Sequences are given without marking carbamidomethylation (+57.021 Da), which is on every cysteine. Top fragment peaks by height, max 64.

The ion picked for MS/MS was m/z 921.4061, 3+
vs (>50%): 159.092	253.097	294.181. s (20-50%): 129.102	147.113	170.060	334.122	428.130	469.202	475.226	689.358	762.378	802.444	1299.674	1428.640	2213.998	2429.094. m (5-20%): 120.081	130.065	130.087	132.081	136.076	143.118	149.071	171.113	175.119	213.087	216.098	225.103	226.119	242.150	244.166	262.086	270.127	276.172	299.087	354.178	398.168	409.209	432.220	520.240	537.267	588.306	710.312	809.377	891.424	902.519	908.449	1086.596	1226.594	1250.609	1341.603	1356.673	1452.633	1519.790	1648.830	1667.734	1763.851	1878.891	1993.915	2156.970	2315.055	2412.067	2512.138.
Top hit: WM(+15.99)NTGYDDDELRPYVEPQQDFK, near certain, 99%
Elemental formula: C122H172N30O42S
Precursor error: -0.1 ppm
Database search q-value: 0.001
Measured neutral mass: 2761.196 Da
Residues whose order the peaks leave open: W1-M2, L11-R12, P13-V15, P17-Q18
Peak assignments:
immonium W	159.092
y2	294.181
y6	762.378
y18	2213.998
y1-H2O	129.102
b2	334.122
y1	147.113
y20	2429.094
int. PQQD	469.202
y10	1250.609
y16	1993.915
y19	2315.055
y14	1763.851
y20-NH3	2412.067
immonium F	120.081
y3	409.209
y15	1878.891
y1-NH3	130.087
int. PQ	226.119
y13	1648.830
immonium Y	136.076
y17	2156.970
y12	1519.790
int. NT	216.098
y7	891.424
y4	537.267
int. M(+15.99)N	262.086
int. PQQ	354.178
y21-CH4SO	2512.138
y2-H2O	276.172
y4-NH3	520.240

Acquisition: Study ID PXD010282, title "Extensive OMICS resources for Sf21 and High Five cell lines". Species in the dataset: Spodoptera frugiperda and Trichoplusia ni. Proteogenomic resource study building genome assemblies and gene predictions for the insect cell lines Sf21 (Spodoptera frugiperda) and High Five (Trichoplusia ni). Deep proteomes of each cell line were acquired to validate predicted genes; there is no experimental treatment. Experimental condition: strain: Sf21; material: cells; extract: tryptic peptides, high pH reversed-phase prefractionated; method: MaxQuant Andromeda peak list, HCD FTMS. Enzymatic digestion was performed using trypsin. Fragment m/z values are singly charged equivalents where a charge could be assigned, and as recorded otherwise.